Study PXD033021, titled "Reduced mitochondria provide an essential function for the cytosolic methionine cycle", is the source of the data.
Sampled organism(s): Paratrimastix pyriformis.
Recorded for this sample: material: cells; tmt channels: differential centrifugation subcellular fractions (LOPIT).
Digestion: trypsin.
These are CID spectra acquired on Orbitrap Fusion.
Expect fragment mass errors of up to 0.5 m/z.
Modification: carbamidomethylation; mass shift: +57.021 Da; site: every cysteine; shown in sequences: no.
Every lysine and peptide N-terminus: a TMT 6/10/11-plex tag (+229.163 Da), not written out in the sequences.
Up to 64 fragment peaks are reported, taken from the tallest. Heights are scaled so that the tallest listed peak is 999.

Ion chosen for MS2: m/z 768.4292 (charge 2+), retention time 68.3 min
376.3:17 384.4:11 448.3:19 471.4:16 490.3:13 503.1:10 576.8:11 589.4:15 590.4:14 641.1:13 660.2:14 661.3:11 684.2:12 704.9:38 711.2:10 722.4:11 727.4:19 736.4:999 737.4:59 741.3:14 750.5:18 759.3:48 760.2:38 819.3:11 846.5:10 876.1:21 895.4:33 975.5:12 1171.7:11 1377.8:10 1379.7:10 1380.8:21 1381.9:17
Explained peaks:
mz,ion
490.3,y2
589.4,y3
759.3,parent-H2O++
Leading candidate: AM[+15.9949]IEEQVNK 90%
Formula: C60[13C]8H116N14[15N]2O21S
Precursor mass error: +0.5 ppm
Share of listed intensity explained: 5%
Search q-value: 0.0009
Protein: Alpha/beta-glucosidase agdc (PAPYR_7797, A0ABQ8UG69)
Neutral mass: 1534.844 Da